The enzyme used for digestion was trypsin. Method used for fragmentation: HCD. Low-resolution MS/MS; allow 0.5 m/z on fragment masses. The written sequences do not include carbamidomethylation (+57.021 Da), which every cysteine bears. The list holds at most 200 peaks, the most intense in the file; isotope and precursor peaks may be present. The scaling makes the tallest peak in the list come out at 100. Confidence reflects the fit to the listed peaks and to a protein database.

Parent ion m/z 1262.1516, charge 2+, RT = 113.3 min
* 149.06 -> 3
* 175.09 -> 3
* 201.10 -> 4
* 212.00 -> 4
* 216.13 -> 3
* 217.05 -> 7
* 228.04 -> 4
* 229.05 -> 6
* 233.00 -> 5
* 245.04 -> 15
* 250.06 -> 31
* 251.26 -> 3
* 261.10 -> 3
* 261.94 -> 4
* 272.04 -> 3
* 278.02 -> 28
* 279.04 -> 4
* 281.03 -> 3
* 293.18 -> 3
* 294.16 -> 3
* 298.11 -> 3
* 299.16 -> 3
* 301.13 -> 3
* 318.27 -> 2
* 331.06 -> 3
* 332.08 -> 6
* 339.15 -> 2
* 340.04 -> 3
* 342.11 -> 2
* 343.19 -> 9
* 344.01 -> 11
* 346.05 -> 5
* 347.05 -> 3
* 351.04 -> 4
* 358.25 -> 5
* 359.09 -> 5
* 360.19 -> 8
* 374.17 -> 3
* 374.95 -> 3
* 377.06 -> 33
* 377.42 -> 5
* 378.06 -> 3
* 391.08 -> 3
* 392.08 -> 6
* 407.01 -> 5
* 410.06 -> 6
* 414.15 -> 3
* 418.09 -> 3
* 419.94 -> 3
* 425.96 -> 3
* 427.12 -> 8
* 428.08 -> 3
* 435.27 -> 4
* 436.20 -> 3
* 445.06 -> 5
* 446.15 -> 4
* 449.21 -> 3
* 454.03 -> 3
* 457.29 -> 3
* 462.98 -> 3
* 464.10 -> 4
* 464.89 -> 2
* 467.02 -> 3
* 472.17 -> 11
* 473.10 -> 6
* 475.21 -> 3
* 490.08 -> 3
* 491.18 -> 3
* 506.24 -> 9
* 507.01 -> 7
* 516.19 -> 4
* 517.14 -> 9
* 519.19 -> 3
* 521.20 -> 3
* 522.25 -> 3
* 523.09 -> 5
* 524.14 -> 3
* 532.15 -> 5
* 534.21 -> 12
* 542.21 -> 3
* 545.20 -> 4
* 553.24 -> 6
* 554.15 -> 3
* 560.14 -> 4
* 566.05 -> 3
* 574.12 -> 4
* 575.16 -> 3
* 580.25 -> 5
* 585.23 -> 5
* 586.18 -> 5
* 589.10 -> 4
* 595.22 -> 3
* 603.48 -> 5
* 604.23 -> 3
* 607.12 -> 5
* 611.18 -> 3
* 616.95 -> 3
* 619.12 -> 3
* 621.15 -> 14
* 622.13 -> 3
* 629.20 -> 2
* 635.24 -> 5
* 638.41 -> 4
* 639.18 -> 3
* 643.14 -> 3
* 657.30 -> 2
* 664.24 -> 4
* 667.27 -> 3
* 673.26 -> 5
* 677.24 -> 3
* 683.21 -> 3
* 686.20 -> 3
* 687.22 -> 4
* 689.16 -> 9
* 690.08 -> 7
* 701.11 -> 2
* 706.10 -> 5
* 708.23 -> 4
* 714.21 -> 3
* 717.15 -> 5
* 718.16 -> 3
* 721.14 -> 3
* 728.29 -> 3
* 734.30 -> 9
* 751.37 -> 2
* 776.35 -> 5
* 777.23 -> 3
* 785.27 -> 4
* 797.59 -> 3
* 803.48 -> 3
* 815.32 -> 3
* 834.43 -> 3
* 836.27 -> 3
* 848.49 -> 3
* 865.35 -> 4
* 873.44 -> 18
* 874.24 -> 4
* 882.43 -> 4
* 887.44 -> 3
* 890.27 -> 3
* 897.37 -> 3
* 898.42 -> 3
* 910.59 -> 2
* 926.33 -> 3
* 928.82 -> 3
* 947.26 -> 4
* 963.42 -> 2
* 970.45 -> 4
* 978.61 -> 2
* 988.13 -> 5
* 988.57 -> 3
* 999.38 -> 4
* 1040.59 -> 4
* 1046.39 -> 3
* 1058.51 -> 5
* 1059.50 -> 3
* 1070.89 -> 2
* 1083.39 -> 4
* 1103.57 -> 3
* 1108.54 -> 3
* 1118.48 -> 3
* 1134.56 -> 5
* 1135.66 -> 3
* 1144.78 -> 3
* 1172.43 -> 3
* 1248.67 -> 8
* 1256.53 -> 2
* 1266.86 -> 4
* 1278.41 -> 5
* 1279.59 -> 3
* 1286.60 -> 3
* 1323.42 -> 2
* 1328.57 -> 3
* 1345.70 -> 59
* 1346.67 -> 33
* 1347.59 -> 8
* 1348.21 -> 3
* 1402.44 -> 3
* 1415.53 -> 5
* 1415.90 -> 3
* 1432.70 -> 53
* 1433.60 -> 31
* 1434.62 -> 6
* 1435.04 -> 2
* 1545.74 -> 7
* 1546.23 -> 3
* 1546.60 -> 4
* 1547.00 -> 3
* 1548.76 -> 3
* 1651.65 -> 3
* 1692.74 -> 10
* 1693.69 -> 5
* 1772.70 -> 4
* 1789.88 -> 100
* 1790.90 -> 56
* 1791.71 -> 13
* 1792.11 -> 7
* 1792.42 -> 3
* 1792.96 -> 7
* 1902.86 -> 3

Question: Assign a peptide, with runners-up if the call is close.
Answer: NYVEDIPFLSPNFNPLEVFIR
Certainty: near certain
Competing matches: none in contention

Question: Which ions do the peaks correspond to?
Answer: y1 at 175.09, a2 at 250.06, b2-NH3 at 261.10, b2 at 278.02, b3-NH3 at 360.19, b3 at 377.06, y3 at 435.27, b4 at 506.24, y4-NH3 at 517.14, y4 at 534.21, b5 at 621.15, b5 M+1 at 622.13, b6 at 734.30, y6 at 776.35, y6 M+1 at 777.23, y7 at 873.44, y7 M+1 at 874.24, y8-NH3 at 970.45, y9 at 1134.56, y9 M+1 at 1135.66, y10 at 1248.67, y11 at 1345.70, y11 M+1 at 1346.67, y12 at 1432.70, y12 M+1 at 1433.60, y13 at 1545.74, y14 at 1692.74, y14 M+1 at 1693.69, y15 at 1789.88, y15 M+1 at 1790.90

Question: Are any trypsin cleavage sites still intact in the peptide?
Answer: None.